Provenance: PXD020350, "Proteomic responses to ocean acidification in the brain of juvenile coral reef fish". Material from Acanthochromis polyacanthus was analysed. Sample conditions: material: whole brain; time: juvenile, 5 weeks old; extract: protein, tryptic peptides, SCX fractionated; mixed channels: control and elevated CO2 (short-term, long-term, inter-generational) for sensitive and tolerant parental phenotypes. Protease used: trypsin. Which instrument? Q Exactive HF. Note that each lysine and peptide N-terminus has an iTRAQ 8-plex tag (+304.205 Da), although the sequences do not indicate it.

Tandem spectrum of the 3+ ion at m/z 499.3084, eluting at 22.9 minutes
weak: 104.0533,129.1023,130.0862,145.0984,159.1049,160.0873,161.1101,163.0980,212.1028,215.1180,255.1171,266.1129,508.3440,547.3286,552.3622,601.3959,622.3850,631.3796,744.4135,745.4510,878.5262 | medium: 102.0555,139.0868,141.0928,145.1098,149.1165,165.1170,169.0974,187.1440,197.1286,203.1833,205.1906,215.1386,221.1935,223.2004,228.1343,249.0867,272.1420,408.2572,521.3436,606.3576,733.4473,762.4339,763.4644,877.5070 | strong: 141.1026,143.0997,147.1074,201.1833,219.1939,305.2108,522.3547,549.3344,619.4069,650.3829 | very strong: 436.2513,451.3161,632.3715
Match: MLTINPAK
How sure: 0.99
Calculated monoisotopic mass: 1494.9053 Da; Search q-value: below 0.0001; Precursor neutral mass: 1494.903 Da
Labelled peaks: y(1) (451.3161); b(1) (436.2513); b(3)-18 (632.3715); b(2) (549.3344); y(3) (619.4069); int. PA-28 (141.1026); b(3) (650.3829); y(2) (522.3547); whole tag (305.2108); int. LT-28 (187.1440); b(5) (877.5070); a(1) (408.2572); int. IN (228.1343); b(4) (763.4644); int. PA (169.0974); a(2) (521.3436); int. LT (215.1386); y(4) (733.4473); int. LT-18 (197.1286); y(3)-18 (601.3959); Imm-M (104.0533); b(4)-18 (745.4510); int. NP (212.1028); a(3) (622.3850)